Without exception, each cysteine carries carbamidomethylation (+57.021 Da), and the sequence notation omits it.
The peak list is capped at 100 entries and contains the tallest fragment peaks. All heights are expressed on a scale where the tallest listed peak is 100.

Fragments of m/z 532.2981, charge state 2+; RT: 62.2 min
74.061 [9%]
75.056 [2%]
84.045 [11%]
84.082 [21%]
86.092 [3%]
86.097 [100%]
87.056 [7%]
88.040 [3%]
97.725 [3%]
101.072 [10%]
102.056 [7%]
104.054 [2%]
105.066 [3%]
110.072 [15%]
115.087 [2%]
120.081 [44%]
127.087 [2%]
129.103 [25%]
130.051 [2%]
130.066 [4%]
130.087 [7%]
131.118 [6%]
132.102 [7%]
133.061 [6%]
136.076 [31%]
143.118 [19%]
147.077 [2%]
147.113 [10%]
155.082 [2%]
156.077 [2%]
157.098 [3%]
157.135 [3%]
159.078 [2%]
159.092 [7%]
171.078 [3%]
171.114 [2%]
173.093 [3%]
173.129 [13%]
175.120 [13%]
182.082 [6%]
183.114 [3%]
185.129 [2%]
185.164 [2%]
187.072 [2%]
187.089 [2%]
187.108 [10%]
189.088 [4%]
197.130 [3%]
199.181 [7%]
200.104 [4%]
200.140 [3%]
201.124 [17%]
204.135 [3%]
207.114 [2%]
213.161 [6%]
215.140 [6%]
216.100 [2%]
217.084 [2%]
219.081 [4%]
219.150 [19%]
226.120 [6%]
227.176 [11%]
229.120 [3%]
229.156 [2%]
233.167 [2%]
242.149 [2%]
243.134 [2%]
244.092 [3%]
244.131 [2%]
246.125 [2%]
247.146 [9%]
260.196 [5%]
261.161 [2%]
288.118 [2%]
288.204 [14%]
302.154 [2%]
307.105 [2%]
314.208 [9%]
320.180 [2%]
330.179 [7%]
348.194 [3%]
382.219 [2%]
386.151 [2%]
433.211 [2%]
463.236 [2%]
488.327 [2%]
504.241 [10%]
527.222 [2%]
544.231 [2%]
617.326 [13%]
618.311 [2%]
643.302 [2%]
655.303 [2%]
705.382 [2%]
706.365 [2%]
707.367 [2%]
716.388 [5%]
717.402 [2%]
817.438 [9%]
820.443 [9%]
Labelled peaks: 147.113 y1 +K | 204.135 y2 +G | 433.211 y4 +ND | 504.241 y5 +A | 617.326 y6 +I | 716.388 y7 +V | 817.438 y8 +T | 247.146 b2 +VF | 348.194 b3 +T | 129.103 y1-H2O | 130.087 y1-NH3 | 187.108 y2-NH3 | 330.179 b3-H2O | 219.150 a2 | 314.208 int TVI | 74.061 Imm-T | 84.082 Imm-K-NH3 | 86.097 Imm-L/I | 87.056 Imm-N | 88.040 Imm-D | 120.081 Imm-F
Leading candidate: VFTVIANDGK
Est. probability: 0.99
PTMs: none
Formula: C48H78N12O15
Calculated monoisotopic mass: 1062.5710 Da
Explained intensity: 47%
Bond coverage: 7 of 9
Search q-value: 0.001
Residues whose order the peaks leave open: V1-F2, N7-D8

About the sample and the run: The sample was prepared from Nematostella vectensis. Three female polyps per tube frozen in liquid nitrogen, lysed in 8 M urea/400 mM ammonium bicarbonate, centrifuged, BCA assay; 10 µg protein analysed by LC-MS/MS on Q Exactive Plus, label-free quantification, technical triplicates. Cleaved with trypsin. Method used for fragmentation: HCD.